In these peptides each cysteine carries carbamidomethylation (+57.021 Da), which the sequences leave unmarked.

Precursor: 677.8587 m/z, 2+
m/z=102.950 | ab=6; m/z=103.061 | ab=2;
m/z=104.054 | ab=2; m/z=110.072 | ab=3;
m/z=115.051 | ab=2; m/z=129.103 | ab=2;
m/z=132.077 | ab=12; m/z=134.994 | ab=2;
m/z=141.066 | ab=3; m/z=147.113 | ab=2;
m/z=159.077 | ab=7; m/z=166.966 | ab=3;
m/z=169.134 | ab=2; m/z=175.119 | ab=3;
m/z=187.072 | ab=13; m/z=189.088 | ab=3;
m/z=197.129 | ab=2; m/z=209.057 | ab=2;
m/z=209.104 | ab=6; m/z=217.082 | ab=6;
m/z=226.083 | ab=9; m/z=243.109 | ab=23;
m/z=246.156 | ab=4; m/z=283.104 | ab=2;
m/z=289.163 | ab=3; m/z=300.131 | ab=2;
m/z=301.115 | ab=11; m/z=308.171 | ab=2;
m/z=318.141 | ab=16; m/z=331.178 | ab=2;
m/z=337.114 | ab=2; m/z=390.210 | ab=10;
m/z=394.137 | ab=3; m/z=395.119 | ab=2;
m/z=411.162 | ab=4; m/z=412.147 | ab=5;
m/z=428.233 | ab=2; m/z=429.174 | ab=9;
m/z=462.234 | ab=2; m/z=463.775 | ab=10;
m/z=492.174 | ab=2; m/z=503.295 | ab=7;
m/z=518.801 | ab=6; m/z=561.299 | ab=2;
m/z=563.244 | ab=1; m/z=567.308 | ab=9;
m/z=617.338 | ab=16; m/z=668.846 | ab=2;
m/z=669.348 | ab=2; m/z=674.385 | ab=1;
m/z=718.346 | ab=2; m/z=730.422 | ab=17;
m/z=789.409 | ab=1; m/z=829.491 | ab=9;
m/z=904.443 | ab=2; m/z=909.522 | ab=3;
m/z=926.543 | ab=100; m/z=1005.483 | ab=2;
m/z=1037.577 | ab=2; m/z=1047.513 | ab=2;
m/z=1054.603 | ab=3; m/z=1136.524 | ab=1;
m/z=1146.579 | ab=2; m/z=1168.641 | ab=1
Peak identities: 175.119 is y1 +R, 289.163 is y2 +N, 390.210 is y3 +T, 503.295 is y4 +I, 617.338 is y5 +N, 730.422 is y6 +L, 829.491 is y7 +V, 926.543 is y8 +P, 463.775 is y8^2+, 1054.603 is y9 +Q, 1168.641 is y10 +N, 187.072 is b2 +GQ[+0.9840], 301.115 is b3 +N, 429.174 is b4 +Q, 909.522 is y8-NH3, 1037.577 is y9-NH3, 518.801 is y9-H2O^2+, 283.104 is b3-H2O, 411.162 is b4-H2O, 412.147 is b4-NH3, 159.077 is a2, 669.348 is parent-NH3^2+, 169.134 is int. PV-CO, 197.129 is int. PV, 243.109 is int. NQ
Likeliest peptide: GQ[+0.9840]NQPVLNITNR
Match confidence: 98%
Mods: deamidation on Q2; Formula: C56H95N19O20; Error: +2.0 ppm; Intensity explained: 68%; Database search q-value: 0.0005; Protein: Carbamoyl-phosphate synthase [ammonia], mitochondrial (Cps1, Q8C196); Location: 317-328

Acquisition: organism=Mus musculus. Proteins extracted in 4% SDS, acetone precipitated, reduced/alkylated, LysC/trypsin digested, SDB-RPS StageTip desalted; Easy nLC 1000 with 50 cm C18 column, 240 min gradient, Q Exactive Plus DDA top10 HCD; MaxQuant LFQ. The sample: material: primary hepatocytes; genotype: liver-specific Cluh knockout. For digestion, trypsin was used. Which fragmentation method? HCD.